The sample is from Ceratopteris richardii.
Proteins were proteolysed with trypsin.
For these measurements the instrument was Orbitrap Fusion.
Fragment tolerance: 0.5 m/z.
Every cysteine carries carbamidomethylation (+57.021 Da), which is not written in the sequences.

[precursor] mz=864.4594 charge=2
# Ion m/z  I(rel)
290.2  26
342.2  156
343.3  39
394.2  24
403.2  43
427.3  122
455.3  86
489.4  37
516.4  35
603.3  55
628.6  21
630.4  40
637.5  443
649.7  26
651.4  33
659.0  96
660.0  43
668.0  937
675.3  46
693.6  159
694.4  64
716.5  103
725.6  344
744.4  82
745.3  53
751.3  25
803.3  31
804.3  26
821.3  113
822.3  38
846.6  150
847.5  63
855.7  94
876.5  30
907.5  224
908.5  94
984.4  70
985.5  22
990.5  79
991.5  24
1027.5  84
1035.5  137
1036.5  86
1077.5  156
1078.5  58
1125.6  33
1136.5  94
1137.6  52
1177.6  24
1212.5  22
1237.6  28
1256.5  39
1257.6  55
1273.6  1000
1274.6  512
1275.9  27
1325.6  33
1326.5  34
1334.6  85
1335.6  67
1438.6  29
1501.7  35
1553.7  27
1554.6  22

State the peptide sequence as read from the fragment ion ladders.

Precursor at m/z 864.4594 and 2+, hence neutral mass 1726.904 Da.

y series, read from the C-terminus, starting from water plus a proton (19.018):
y ion 489.4: +470.4 = unidentified residues
y ion 603.3: +113.9 = N
y ion 716.5: +113.2 = L/I
y ion 876.5: +160.0 = C(+57.02)
y ion 990.5: +114.0 = N
y ion 1077.5: +87.0 = S
y ion 1273.6: +196.1 = tentatively P + V, order unknown
y ion 1501.7: +228.1 = tentatively D + L/I, or E + V, or M + P, or N + N, order unknown
MH+ - last y ion: 226.2 = tentatively E + P, or L/I + L/I, order unknown

b ions read from the N-terminal end; the starting point is a proton (1.007):
b ion 342.2: +341.2 = unidentified residues
b ion 455.3: +113.1 = L/I
b ion 651.4: +196.1 = tentatively P + V, order unknown
b ion 1125.6: +474.2 = unidentified residues
b ion 1326.5: +200.9 = tentatively N + S, order unknown
b ion 1553.7: +227.2 = tentatively A + R, or K/Q + V, or L/I + N, order unknown
Gap from the last b ion to MH+ - H2O: 156.2 = R

Given the precursor mass, the b ion at 342.2 and the y ion at 1501.7 break bonds that are 115.0 apart: D
Given the precursor mass, the b ion at 1326.5 and the y ion at 489.4 break bonds that are 87.0 apart: S

That gives <gap 226.2>DL<gap 196.1>SNCLNS<gap 227.2>R; these steps do not settle the rest. Leu and Ile weigh the same, so both are written L.

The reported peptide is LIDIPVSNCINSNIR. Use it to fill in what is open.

226.2 Da is LI, whose residues add up to 226.168.
196.1 Da is PV, whose residues add up to 196.121.
227.2 Da is NI, whose residues add up to 227.127.
Its calculated mass is 1726.904 Da, and the precursor gives 1726.904.

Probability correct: 0.99
Annotation: 342.2 (b(3)), 427.3 (a(4)), 455.3 (b(4)), 489.4 (y(4)), 603.3 (y(5)), 637.5 (y(11) 2+), 651.4 (b(6)), 716.5 (y(6)), 751.3 (y(13) 2+), 855.7 (parent-H2O 2+), 876.5 (y(7)), 990.5 (y(8)), 991.5 (y(8) M+1), 1077.5 (y(9)), 1078.5 (y(9) M+1), 1125.6 (b(10)), 1256.5 (y(11)-NH3), 1273.6 (y(11)), 1274.6 (y(11) M+1), 1326.5 (b(12)), 1501.7 (y(13)), 1553.7 (b(14)), 1554.6 (b(14) M+1)